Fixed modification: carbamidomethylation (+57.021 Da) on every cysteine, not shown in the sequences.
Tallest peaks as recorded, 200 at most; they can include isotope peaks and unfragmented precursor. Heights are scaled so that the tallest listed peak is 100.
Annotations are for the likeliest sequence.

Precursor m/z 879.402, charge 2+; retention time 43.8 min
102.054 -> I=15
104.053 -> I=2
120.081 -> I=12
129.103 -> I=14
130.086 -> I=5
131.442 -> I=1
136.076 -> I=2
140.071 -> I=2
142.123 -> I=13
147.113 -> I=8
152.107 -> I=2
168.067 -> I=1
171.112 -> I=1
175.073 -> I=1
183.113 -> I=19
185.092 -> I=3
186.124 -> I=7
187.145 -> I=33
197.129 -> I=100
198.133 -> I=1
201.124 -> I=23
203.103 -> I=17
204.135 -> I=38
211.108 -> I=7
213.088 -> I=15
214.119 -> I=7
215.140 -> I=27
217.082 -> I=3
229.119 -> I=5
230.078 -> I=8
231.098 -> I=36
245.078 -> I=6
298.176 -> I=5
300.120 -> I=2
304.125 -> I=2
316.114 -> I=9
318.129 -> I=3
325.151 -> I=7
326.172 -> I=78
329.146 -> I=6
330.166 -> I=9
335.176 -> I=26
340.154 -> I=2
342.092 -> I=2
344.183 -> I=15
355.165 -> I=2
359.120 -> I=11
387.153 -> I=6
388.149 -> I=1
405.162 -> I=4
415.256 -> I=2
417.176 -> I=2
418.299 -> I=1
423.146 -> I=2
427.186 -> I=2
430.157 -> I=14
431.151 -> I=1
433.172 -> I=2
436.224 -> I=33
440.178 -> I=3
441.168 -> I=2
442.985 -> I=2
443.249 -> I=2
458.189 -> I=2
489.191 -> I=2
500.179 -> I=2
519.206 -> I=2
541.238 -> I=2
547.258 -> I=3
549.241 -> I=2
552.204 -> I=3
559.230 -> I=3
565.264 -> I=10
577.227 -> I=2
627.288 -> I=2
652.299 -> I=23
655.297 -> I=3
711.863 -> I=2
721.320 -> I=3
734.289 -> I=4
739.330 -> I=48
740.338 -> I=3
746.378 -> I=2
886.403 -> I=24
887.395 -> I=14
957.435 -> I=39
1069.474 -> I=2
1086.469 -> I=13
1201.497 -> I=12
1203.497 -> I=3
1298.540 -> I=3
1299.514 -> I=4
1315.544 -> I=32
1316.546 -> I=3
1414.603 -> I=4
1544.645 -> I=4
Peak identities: [(147.113, "y(1) +K"), (204.135, "y(2) +G"), (335.176, "y(3) +M"), (436.224, "y(4) +T"), (565.264, "y(5) +E"), (652.299, "y(6) +S"), (739.330, "y(7) +S"), (886.403, "y(8) +F"), (957.435, "y(9) +A"), (1086.469, "y(10) +E"), (1201.497, "y(11) +D"), (1315.544, "y(12) +N"), (1414.603, "y(13) +V"), (215.140, "b(2) +IT"), (344.183, "b(3) +E"), (443.249, "b(4) +V"), (129.103, "y(1)-H2O"), (130.086, "y(1)-NH3"), (186.124, "y(2)-H2O"), (547.258, "y(5)-H2O"), (721.320, "y(7)-H2O"), (1298.540, "y(12)-NH3"), (197.129, "b(2)-H2O"), (326.172, "b(3)-H2O"), (655.297, "b(6)-NH3"), (187.145, "a(2)"), (415.256, "a(4)"), (175.073, "int SS"), (201.124, "int EV-CO"), (203.103, "int TE-CO"), (211.108, "int EV-H2O"), (213.088, "int TE-H2O"), (214.119, "int VN"), (217.082, "int SE"), (229.119, "int EV"), (230.078, "int ND"), (231.098, "int TE"), (245.078, "int DE"), (300.120, "int SET-H2O"), (316.114, "int DEA"), (318.129, "int SET"), (329.146, "int VND"), (330.166, "int TEV"), (359.120, "int NDE"), (405.162, "int SSET"), (430.157, "int NDEA"), (458.189, "int EVND"), (102.054, "immonium E"), (104.053, "immonium M"), (120.081, "immonium F"), (198.133, "b(2)-H2O 13C"), (740.338, "y(7) 13C"), (1316.546, "y(12) 13C")]
ID: ITEVNDEAFSSETMGK, very high, 99%
PTMs: none
Molecular formula: C73H116N18O30S
Explained intensity: 85%
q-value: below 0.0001
Observed mass: 1756.789 Da
Residues whose order the peaks leave open: I1-T2

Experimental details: Experimental condition: material: cell pellet. The proteins were cleaved with trypsin. MS/MS acquired on Q Exactive.